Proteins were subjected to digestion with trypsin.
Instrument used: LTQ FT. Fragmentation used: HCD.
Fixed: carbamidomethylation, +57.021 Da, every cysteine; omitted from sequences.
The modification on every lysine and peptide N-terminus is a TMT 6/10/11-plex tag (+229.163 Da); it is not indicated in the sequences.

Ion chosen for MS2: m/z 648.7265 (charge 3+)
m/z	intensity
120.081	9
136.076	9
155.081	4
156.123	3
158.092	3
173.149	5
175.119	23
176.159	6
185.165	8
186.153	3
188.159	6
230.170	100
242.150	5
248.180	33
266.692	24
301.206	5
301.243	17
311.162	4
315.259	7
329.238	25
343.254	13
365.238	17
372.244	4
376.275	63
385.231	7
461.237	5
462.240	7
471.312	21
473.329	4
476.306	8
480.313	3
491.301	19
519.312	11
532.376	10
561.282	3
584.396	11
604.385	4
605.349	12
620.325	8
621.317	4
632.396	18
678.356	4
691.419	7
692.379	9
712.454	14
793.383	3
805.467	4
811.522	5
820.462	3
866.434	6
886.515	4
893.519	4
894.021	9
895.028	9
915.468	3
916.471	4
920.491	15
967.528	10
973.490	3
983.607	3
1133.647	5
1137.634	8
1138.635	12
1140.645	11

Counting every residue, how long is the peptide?
Residue count: 13.

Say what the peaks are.
175.12 y1 +R, 532.38 y2 +K, 266.69 y2^2, 1133.65 y8, 343.25 b1 +L, 471.31 b2 +Q, 584.40 b3 +I, 712.45 b4 +Q, 811.52 b5 +V, 983.61 b7 +TA, 158.09 y1-NH3, 315.26 a1, 230.17 tag ion

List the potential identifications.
{"LQIQVTALSNDKR": "near certain"}

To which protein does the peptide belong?
Paramyosin (A0A286QYA2), residues 639 to 651.

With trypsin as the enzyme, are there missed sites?
Missed sites: 1, after K12.

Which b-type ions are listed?
b1, b2, b3, b4, b5 and b7.

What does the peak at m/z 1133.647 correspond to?
Ion y8 is the peak at m/z 1133.647: the last 8 residues (TALSNDKR), charge 1+.